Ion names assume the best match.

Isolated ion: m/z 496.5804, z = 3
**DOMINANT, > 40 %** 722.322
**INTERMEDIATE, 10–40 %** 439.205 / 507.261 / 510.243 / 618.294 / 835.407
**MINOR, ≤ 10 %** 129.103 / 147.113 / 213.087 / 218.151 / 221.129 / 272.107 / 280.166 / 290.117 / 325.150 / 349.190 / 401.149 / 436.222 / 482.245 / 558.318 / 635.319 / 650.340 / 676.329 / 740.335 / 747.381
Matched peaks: y_1 +K at 147.11 | y_2 +A at 218.15 | y_3 +M at 349.19 | y_4 +S at 436.22 | y_5 +A at 507.26 | y_6 +Q at 635.32 | b_8 at 740.34 | y_1-H2O at 129.10 | y_6-NH3 at 618.29 | b_5-H2O at 439.21 | b_6-H2O at 510.24 | b_8-H2O at 722.32 | b_9-H2O at 835.41 | int. PD at 213.09 | int. ASM-H2O at 272.11 | int. ASM at 290.12
Candidate: EGGGRAPDLQASMAK
How sure: 99%
Elemental formula: C60H102N20O22S | Precursor mass error: -0.3 ppm | Intensity explained: 87% | Cleavages seen: 7 of 14 | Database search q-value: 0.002 | Measured neutral mass: 1486.719 Da

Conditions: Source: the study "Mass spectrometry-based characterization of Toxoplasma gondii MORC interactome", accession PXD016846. The study's record names Toxoplasma gondii RH and Toxoplasma gondii PRU. Experimental condition: genotype: HA-Flag-tagged MORC, ku80 knockout; material: parasite cell extract, affinity purified eluate gel band; treatment: anti-FLAG pull-down of MORC. Digestion enzyme: trypsin.